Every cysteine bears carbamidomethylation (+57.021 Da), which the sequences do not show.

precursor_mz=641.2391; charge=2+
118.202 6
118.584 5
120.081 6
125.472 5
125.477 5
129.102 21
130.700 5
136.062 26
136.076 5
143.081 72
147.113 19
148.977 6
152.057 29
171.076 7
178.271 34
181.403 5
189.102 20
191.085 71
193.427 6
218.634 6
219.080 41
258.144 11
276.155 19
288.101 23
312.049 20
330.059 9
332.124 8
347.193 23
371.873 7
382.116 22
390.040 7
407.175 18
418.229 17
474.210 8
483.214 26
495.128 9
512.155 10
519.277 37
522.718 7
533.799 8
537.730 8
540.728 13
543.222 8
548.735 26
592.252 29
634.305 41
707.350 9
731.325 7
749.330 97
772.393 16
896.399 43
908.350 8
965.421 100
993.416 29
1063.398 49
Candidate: SMS[Phospho]FDDTAAEK
Est. probability: 99%
Other candidates: none
Precursor mass error: +0.3 ppm; Bonds covered: 9 of 10
Peaks accounted for: F immonium 120.081; y1-18 129.102; int. AA 143.081; y1 147.113; a2 191.085; b2 219.080; y2-18 258.144; y2 276.155; b3-98 288.101; y3 347.193; y4 418.229; y9-98(2+) 483.214; y5 519.277; y10-98(2+) 548.735; parent-98(2+) 592.252; y6 634.305; y7-18 731.325; y7 749.330; y8 896.399; b9-98 908.350; y9-98 965.421; y9 1063.398

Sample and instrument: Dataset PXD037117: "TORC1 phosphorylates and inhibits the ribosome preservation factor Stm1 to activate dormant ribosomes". Organisms in this study: Saccharomyces cerevisiae and Homo sapiens. Sample conditions: extract: phosphopeptides (Fe(III)-IMAC enrichment). Note that the instrument was Orbitrap Fusion Lumos.